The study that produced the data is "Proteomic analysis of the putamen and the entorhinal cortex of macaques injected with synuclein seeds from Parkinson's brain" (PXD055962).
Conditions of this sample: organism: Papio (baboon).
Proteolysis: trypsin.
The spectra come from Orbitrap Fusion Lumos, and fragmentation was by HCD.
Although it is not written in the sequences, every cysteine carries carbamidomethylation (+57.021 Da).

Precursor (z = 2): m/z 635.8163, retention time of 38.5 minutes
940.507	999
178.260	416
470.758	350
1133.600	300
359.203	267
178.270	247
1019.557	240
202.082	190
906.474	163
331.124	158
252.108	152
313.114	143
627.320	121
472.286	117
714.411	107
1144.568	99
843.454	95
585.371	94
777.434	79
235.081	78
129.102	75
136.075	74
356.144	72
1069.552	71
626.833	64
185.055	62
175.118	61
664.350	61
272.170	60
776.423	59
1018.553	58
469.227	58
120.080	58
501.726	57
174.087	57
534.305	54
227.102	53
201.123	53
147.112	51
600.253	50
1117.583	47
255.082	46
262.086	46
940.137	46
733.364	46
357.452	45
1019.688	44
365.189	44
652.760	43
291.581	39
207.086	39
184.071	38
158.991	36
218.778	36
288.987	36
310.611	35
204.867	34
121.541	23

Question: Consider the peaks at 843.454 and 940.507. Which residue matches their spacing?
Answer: The two peaks differ by 97.053; this matches proline (P), residue mass 97.053.

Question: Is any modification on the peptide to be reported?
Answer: None to report.

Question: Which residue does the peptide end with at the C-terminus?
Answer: That is arginine (R).

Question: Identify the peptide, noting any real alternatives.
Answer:
1) NSEPEEIIPSR - very strong, 99%

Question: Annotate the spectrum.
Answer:
  175.118 y1
  359.203 y3
  472.286 y4
  585.371 y5
  714.411 y6
  843.454 y7
  940.507 y8
  470.758 y8²⁺
  1069.552 y9
  202.082 b2
  331.124 b3
  184.071 b2-H2O
  185.055 b2-NH3
  313.114 b3-H2O
  174.087 a2
  227.102 EP internal
  356.144 EPE internal
  469.227 PEEI internal
Further peaks fit a co-eluting peptide: HNIEIEYVPR/2 at m/z 635.33, with b2 252.108, y2 272.170, b3 365.189, y4 534.305, y6 776.423, y8 1018.553